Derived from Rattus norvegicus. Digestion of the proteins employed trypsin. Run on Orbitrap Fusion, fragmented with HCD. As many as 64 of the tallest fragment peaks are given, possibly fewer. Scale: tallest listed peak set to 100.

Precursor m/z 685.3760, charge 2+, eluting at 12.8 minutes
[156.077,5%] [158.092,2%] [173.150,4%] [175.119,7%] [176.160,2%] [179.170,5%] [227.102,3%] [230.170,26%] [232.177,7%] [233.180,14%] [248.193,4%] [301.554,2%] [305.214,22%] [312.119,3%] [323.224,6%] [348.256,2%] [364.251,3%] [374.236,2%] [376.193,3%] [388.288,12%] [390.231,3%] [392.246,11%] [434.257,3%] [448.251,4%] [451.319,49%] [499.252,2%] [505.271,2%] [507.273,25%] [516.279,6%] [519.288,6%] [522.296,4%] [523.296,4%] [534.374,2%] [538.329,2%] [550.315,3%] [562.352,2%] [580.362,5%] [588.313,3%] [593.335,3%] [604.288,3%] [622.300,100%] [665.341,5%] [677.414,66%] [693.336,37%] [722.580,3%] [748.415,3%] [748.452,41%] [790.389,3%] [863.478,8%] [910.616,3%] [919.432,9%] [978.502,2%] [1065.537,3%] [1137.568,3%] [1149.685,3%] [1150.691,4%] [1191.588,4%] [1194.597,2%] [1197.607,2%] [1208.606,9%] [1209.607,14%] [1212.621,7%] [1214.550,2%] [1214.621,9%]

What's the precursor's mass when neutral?
Neutral mass = 2 × (m/z − 1.00728) = 1368.737 Da.

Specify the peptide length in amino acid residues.
It contains 7 residues.

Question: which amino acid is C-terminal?
K = lysine.

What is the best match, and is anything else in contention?
(tmtpro)-SDDAPEK(tmtpro)
Conf.: near certain, 99%
Next best: none found

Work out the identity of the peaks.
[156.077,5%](unassigned) [158.092,2%](unassigned) [173.150,4%](unassigned) [175.119,7%](unassigned) [176.160,2%](unassigned) [179.170,5%](unassigned) [227.102,3%](internal-PE) [230.170,26%](unassigned) [232.177,7%](unassigned) [233.180,14%](unassigned) [248.193,4%](unassigned) [301.554,2%](unassigned) [305.214,22%](whole tag) [312.119,3%](unassigned) [323.224,6%](unassigned) [348.256,2%](unassigned) [364.251,3%](a1) [374.236,2%](unassigned) [376.193,3%](unassigned) [388.288,12%](unassigned) [390.231,3%](unassigned) [392.246,11%](b1) [434.257,3%](unassigned) [448.251,4%](unassigned) [451.319,49%](y1) [499.252,2%](unassigned) [505.271,2%](unassigned) [507.273,25%](b2) [516.279,6%](unassigned) [519.288,6%](unassigned) [522.296,4%](unassigned) [523.296,4%](unassigned) [534.374,2%](unassigned) [538.329,2%](unassigned) [550.315,3%](unassigned) [562.352,2%](y2-18) [580.362,5%](y2) [588.313,3%](unassigned) [593.335,3%](unassigned) [604.288,3%](b3-18) [622.300,100%](b3) [665.341,5%](a4) [677.414,66%](y3) [693.336,37%](b4) [722.580,3%](unassigned) [748.415,3%](unassigned) [748.452,41%](y4) [790.389,3%](b5) [863.478,8%](y5) [910.616,3%](unassigned) [919.432,9%](b6) [978.502,2%](y6) [1065.537,3%](unassigned) [1137.568,3%](unassigned) [1149.685,3%](unassigned) [1150.691,4%](unassigned) [1191.588,4%](unassigned) [1194.597,2%](unassigned) [1197.607,2%](unassigned) [1208.606,9%](unassigned) [1209.607,14%](unassigned) [1212.621,7%](unassigned) [1214.550,2%](unassigned) [1214.621,9%](unassigned)

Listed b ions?
b1, b2, b3, b4, b5 and b6.